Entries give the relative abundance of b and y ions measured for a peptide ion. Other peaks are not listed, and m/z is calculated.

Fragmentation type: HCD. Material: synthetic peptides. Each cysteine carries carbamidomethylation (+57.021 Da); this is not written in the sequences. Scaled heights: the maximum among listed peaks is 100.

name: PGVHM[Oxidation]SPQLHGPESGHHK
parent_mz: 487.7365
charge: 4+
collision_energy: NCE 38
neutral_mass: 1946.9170
mass_to_charge: [147.113, 155.081, 196.108, 254.150, 269.626, 283.146, 284.172, 313.142, 361.668, 391.209, 396.193, 421.231, 424.704, 425.697, 441.890, 478.252, 493.234, 538.244, 565.284, 579.280, 625.276, 662.331, 692.327, 694.327, 705.847, 791.379, 848.401, 850.388, 963.472, 985.460]
ab: [45, 60, 44, 9, 42, 8, 72, 26, 16, 100, 20, 7, 20, 34, 6, 8, 21, 20, 24, 16, 23, 27, 7, 25, 6, 38, 72, 21, 7, 35]
ann: ["y1", "b2", "b4++", "b3", "b5++", "y5++", "y2", "b6++", "b7++", "b4", "y7++", "y3", "y8++", "b8++", "y12+++", "y4", "y9++", "b5", "y5", "b11++", "b6", "y12++", "b13++", "y6", "y13++", "y7", "y8", "b8", "b9", "y9"]

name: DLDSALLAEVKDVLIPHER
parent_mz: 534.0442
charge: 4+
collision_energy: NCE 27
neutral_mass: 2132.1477
mass_to_charge: [175.119, 229.118, 269.640, 304.162, 326.182, 344.145, 431.177, 441.220, 469.265, 506.959, 538.273, 544.654, 553.819, 568.333, 597.344, 603.354, 635.686, 651.357, 667.875, 703.394, 759.936, 764.441, 816.478, 851.996, 978.537]
ab: [3, 40, 37, 4, 6, 11, 3, 5, 3, 5, 100, 10, 4, 11, 15, 3, 40, 17, 5, 39, 35, 7, 19, 8, 4]
ann: ["y1", "b2", "y4++", "y2", "y5++", "b3", "b4", "y3", "y12+++", "y13+++", "y4", "y14+++", "y9++", "y15+++", "y16+++", "y10++", "y17+++", "y5", "y11++", "y12++", "y13++", "y6", "y14++", "y15++", "y8"]

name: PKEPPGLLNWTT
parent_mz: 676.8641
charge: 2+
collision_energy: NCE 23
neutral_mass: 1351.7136
mass_to_charge: [120.066, 221.113, 226.155, 355.198, 407.193, 452.250, 473.771, 521.235, 549.303, 566.811, 606.325, 617.335, 628.338, 634.320, 719.409, 747.404, 804.425, 832.493, 901.478, 946.536, 998.531, 1127.573, 1132.615, 1233.663, 1255.668]
ab: [5, 30, 47, 58, 15, 10, 11, 6, 5, 56, 5, 100, 2, 16, 25, 2, 2, 25, 14, 31, 46, 16, 26, 3, 3]
ann: ["y1", "y2", "b2", "b3", "y3", "b4", "b9++", "y4", "b5", "b10++", "b6", "b11++", "y11++", "y5", "b7", "y6", "y7", "b8", "y8", "b9", "y9", "y10", "b10", "b11", "y11"]

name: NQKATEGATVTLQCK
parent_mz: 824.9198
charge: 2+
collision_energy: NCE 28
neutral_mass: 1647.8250
mass_to_charge: [147.113, 243.109, 307.143, 371.204, 435.202, 442.241, 543.289, 548.286, 551.280, 649.334, 672.331, 703.869, 729.353, 748.402, 767.898, 800.390, 849.450, 901.437, 920.487, 977.508, 1000.506, 1101.553, 1106.551, 1207.599, 1214.638, 1278.636, 1342.696, 1406.731]
ab: [4, 70, 44, 19, 23, 53, 18, 18, 2, 48, 27, 93, 4, 16, 10, 12, 29, 11, 16, 67, 15, 9, 30, 69, 9, 100, 10, 28]
ann: ["y1", "b2", "y2", "b3", "y3", "b4", "b5", "y4", "b11++", "y5", "b6", "y13++", "b7", "y6", "y14++", "b8", "y7", "b9", "y8", "y9", "b10", "b11", "y10", "y11", "b12", "y12", "b13", "y13"]

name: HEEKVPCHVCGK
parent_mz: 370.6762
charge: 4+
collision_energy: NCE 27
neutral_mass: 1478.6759
mass_to_charge: [147.113, 204.134, 232.120, 262.627, 267.109, 286.463, 300.650, 312.161, 364.165, 380.665, 396.151, 429.191, 463.233, 478.726, 509.232, 524.246, 558.766, 600.292, 623.315, 760.323, 880.398]
ab: [6, 12, 3, 7, 37, 15, 6, 45, 36, 15, 18, 100, 20, 6, 17, 30, 4, 28, 3, 24, 3]
ann: ["y1", "y2", "y4++", "b4++", "b2", "y7+++", "y5++", "b5++", "y3", "y6++", "b3", "y7++", "y4", "y8++", "b8++", "b4", "b9++", "y5", "b5", "y6", "b7"]

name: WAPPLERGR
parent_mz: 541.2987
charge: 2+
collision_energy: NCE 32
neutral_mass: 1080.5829
mass_to_charge: [175.119, 232.140, 258.124, 315.688, 355.176, 364.214, 388.242, 412.741, 448.259, 452.229, 517.284, 630.368, 694.356, 727.421, 824.474, 895.511, 907.478]
ab: [2, 1, 6, 1, 1, 7, 2, 100, 10, 1, 1, 1, 1, 7, 10, 1, 1]
ann: ["y1", "y2", "b2", "y5++", "b3", "y6++", "y3", "y7++", "y8++", "b4", "y4", "y5", "b6", "y6", "y7", "y8", "b8"]

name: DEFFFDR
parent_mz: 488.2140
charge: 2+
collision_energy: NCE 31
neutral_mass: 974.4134
mass_to_charge: [175.119, 245.077, 290.146, 292.645, 366.179, 392.145, 437.214, 584.283, 731.351, 860.394]
ab: [23, 52, 8, 2, 2, 6, 54, 79, 100, 2]
ann: ["y1", "b2", "y2", "y4++", "y5++", "b3", "y3", "y4", "y5", "y6"]

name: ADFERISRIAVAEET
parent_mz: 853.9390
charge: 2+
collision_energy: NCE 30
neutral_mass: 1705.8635
mass_to_charge: [120.066, 187.071, 249.108, 334.140, 378.151, 449.188, 463.182, 488.254, 488.259, 544.796, 544.801, 548.256, 580.315, 619.283, 619.293, 622.852, 629.849, 665.367, 687.373, 729.889, 732.367, 732.377, 760.907, 794.410, 818.420, 819.400, 888.479, 975.501, 975.511, 1088.585, 1088.595]
ab: [1, 1, 2, 1, 1, 2, 1, 3, 3, 1, 1, 1, 3, 3, 3, 14, 4, 3, 2, 17, 2, 2, 100, 21, 1, 1, 1, 3, 3, 3, 3]
ann: ["y1", "b2", "y2", "b3", "y3", "y4", "b4", "b8++", "y9++", "b9++", "y10++", "y5", "b10++", "b5", "y6", "y11++", "b11++", "b12++", "y12++", "b13++", "b6", "y7", "y13++", "b14++", "y14++", "b7", "y8", "b8", "y9", "b9", "y10"]

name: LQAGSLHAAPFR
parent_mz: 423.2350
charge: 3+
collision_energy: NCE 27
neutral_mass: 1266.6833
mass_to_charge: [175.119, 210.124, 242.150, 313.187, 322.187, 349.690, 354.195, 406.232, 419.240, 449.748, 478.259, 490.277, 513.778, 547.293, 561.314, 577.807, 698.373, 811.457, 898.489, 955.511]
ab: [4, 1, 18, 2, 1, 18, 1, 5, 11, 4, 17, 12, 100, 2, 20, 14, 9, 1, 1, 1]
ann: ["y1", "y3++", "b2", "b3", "y2", "y6++", "b7++", "y7++", "y3", "y8++", "y9++", "y4", "y10++", "b11++", "y5", "y11++", "y6", "y7", "y8", "y9"]

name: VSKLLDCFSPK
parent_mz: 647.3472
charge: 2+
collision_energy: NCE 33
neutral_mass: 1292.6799
mass_to_charge: [147.113, 187.108, 244.166, 315.203, 331.198, 428.287, 478.266, 541.371, 554.297, 597.813, 638.297, 656.398, 753.324, 816.428, 866.408, 963.497, 979.492, 1050.529, 1107.587, 1147.582, 1194.619]
ab: [20, 10, 65, 20, 29, 37, 6, 8, 51, 50, 41, 9, 51, 2, 100, 4, 96, 7, 16, 2, 8]
ann: ["y1", "b2", "y2", "b3", "y3", "b4", "y4", "b5", "y9++", "y10++", "y5", "b6", "y6", "b7", "y7", "b8", "y8", "b9", "y9", "b10", "y10"]

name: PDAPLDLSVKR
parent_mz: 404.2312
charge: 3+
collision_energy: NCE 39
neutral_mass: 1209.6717
mass_to_charge: [175.119, 213.087, 245.161, 284.124, 301.703, 303.214, 381.177, 402.282, 464.285, 489.314, 494.261, 602.398, 609.288, 717.425, 830.509, 927.562]
ab: [100, 48, 14, 48, 6, 28, 20, 24, 17, 81, 12, 38, 11, 58, 36, 7]
ann: ["y1", "b2", "y4++", "b3", "y5++", "y2", "b4", "y3", "y8++", "y4", "b5", "y5", "b6", "y6", "y7", "y8"]

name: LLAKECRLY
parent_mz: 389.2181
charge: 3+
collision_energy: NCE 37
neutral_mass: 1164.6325
mass_to_charge: [182.081, 227.175, 434.721, 451.266, 470.239, 611.297, 740.340, 868.435, 939.472]
ab: [26, 3, 12, 19, 7, 48, 100, 22, 14]
ann: ["y1", "b2", "y6++", "y3", "y7++", "y4", "y5", "y6", "y7"]